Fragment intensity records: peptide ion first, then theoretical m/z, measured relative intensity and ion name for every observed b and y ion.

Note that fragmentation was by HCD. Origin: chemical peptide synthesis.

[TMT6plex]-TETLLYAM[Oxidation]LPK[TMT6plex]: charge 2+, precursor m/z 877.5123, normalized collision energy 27
473.328:100 [y2] 787.476:46 [b5] 950.540:33 [b6]
674.392:31 [b4] 967.548:25 [y6] 804.485:24 [y5]
1021.577:22 [b7] 1281.696:22 [b9] 586.413:17 [y3]
460.260:16 [b2] 733.448:14 [y4] 1168.612:14 [b8]
1080.632:13 [y7] 561.308:12 [b3] 331.218:7 [b1]
376.276:5 [y1] 1193.717:4 [y8] 1294.764:4 [y9]
1423.807:3 [y10]

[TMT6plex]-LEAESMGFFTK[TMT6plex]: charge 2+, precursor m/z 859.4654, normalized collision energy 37
472.297:100 [b2] 672.377:85 [b4] 376.276:75 [y1]
828.482:71 [y5] 343.254:66 [b1] 759.409:65 [b5]
477.323:62 [y2] 1046.554:58 [y7] 624.392:57 [y3]
947.471:54 [b7] 1094.539:51 [b8] 543.334:47 [b3]
890.449:38 [b6] 1246.634:36 [y9] 1375.677:36 [y10]
959.522:31 [y6] 771.460:24 [y4] 1241.607:24 [b9]
1175.597:23 [y8] 1342.655:14 [b10]

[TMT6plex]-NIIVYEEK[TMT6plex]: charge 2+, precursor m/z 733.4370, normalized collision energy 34
570.381:100 [b3] 457.297:95 [b2] 797.424:85 [y4]
344.213:84 [b1] 896.493:83 [y5] 669.450:79 [b4]
1009.577:78 [y6] 376.276:58 [y1] 505.318:46 [y2]
634.361:39 [y3] 961.556:33 [b6] 832.513:30 [b5]
1122.661:28 [y7] 1090.598:22 [b7]

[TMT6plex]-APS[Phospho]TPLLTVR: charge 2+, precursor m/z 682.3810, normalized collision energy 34
301.207:100 [b1] 175.119:36 [y1] 698.456:13 [y6]
799.504:9 [y7] 274.187:5 [y2] 375.235:5 [y3]
488.319:4 [y4] 398.260:3 [b2] 666.306:2 [b4]
876.443:2 [b6] 601.403:1 [y5] 989.527:1 [b7]

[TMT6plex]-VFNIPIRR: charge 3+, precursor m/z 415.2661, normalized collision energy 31
590.350:100 [b3] 541.357:45 [y4] 476.307:37 [b2]
175.119:32 [y1] 271.182:28 [y4^2] 329.239:19 [b1]
703.434:13 [b4] 458.280:10 [y7^2] 535.340:8 [b7^2]
444.304:5 [y3] 327.724:4 [y5^2] 331.220:2 [y2]
913.571:2 [b6] 915.552:2 [y7] 384.746:1 [y6^2]
654.441:1 [y5] 768.484:1 [y6]

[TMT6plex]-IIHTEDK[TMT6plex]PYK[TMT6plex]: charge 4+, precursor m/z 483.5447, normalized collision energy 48
343.254:100 [b1] 456.338:75 [b2] 376.276:26 [y1]
636.392:25 [y3] 539.339:16 [y2] 497.328:11 [y4^2]
297.202:9 [b3^2] 593.397:5 [b3] 347.726:4 [b4^2]
554.842:2 [y5^2] 619.363:2 [y6^2] 669.887:2 [y7^2]
938.514:2 [b6] 469.761:1 [b6^2]